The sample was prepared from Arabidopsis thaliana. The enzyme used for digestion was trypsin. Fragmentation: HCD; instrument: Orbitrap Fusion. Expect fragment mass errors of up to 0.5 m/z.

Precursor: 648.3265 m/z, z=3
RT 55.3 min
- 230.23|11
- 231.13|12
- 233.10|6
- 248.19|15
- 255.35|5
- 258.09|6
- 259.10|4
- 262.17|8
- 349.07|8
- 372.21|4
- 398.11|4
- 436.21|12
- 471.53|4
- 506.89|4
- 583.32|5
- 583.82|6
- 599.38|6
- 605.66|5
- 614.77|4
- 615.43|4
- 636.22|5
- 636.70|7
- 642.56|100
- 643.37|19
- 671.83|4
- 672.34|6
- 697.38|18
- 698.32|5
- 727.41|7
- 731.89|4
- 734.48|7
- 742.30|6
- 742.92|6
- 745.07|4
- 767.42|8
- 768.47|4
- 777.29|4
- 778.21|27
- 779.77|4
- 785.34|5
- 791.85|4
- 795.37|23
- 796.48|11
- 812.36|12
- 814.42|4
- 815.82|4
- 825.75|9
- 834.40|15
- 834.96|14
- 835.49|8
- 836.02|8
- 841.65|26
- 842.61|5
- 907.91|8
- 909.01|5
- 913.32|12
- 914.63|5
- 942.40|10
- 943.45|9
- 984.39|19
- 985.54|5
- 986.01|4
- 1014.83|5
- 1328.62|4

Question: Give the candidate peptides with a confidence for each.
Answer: QFIARPVFATDNFSSDK [almost certain, 99%]

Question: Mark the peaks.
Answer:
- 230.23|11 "?"
- 231.13|12 "?"
- 233.10|6 "?"
- 248.19|15 "a_2"
- 255.35|5 "?"
- 258.09|6 "b_2-H2O"
- 259.10|4 "?"
- 262.17|8 "y_2"
- 349.07|8 "y_3"
- 372.21|4 "b_3-NH3"
- 398.11|4 "?"
- 436.21|12 "y_4"
- 471.53|4 "?"
- 506.89|4 "?"
- 583.32|5 "y_5"
- 583.82|6 "?"
- 599.38|6 "b_5-NH3"
- 605.66|5 "?"
- 614.77|4 "?"
- 615.43|4 "?"
- 636.22|5 "?"
- 636.70|7 "?"
- 642.56|100 "p-H2O(3+)"
- 643.37|19 "?"
- 671.83|4 "?"
- 672.34|6 "?"
- 697.38|18 "y_6"
- 698.32|5 "y_6 M+1"
- 727.41|7 "?"
- 731.89|4 "?"
- 734.48|7 "?"
- 742.30|6 "y_13(2+)"
- 742.92|6 "?"
- 745.07|4 "?"
- 767.42|8 "?"
- 768.47|4 "?"
- 777.29|4 "?"
- 778.21|27 "y_14(2+)"
- 779.77|4 "?"
- 785.34|5 "?"
- 791.85|4 "?"
- 795.37|23 "b_7-NH3 or y_7-NH3"
- 796.48|11 "?"
- 812.36|12 "y_7"
- 814.42|4 "?"
- 815.82|4 "?"
- 825.75|9 "y_15-H2O(2+) or y_15-NH3(2+)"
- 834.40|15 "y_15(2+)"
- 834.96|14 "?"
- 835.49|8 "?"
- 836.02|8 "?"
- 841.65|26 "b_15(2+)"
- 842.61|5 "?"
- 907.91|8 "y_16(2+)"
- 909.01|5 "?"
- 913.32|12 "y_8"
- 914.63|5 "?"
- 942.40|10 "?"
- 943.45|9 "?"
- 984.39|19 "y_9"
- 985.54|5 "y_9 M+1"
- 986.01|4 "?"
- 1014.83|5 "?"
- 1328.62|4 "?"